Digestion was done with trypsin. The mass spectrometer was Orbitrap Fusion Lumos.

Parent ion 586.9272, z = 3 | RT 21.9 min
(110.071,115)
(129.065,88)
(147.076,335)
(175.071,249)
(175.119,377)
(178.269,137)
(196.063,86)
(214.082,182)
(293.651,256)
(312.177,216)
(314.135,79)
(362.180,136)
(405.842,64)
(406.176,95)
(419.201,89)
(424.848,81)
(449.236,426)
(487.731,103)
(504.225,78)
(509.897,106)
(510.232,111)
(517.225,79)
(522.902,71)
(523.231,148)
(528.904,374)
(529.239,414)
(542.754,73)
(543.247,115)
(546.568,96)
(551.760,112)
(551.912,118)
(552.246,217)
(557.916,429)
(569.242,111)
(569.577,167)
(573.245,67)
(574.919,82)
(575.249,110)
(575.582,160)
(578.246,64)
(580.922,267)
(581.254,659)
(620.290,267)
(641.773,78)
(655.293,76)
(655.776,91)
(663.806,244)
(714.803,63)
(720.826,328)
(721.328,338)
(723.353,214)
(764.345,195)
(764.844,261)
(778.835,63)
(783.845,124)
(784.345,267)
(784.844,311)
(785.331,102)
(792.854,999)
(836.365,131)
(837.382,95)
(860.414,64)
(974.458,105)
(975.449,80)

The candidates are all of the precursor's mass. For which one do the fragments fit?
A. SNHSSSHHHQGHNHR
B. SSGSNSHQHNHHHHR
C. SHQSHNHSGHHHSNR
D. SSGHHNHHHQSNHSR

Candidate B.

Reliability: 0.99
Peak identities: y1 175.12 | y2 312.18 | y3 449.24 | y4^2 293.65 | y5 723.35 | y5^2 362.18 | y6^2 419.20 | y7 974.46 | y7^2 487.73 | y8^2 551.76 | y9^2 620.29 | y10^2 663.81 | y11^2 720.83 | y12^2 764.35 | y12^3 509.90 | y13^2 792.85 | y13^3 528.90 | y14^2 836.37 | y14^3 557.92 | b2 175.07 | b12^2 655.78 | y8-NH3^2 543.25 | y10-NH3^2 655.29 | y13-H2O^2 783.85 | y13-NH3^2 784.35 | b3-H2O 214.08 | a2 147.08 | precursor-H2O^3 580.92 | precursor-NH3^3 581.25 | internal HQHN 517.23 | imm. H 110.07 | y12^3 13C 510.23 | y13^3 13C 529.24 | y11^2 13C 721.33 | y12^2 13C 764.84 | y13-NH3^2 13C 784.84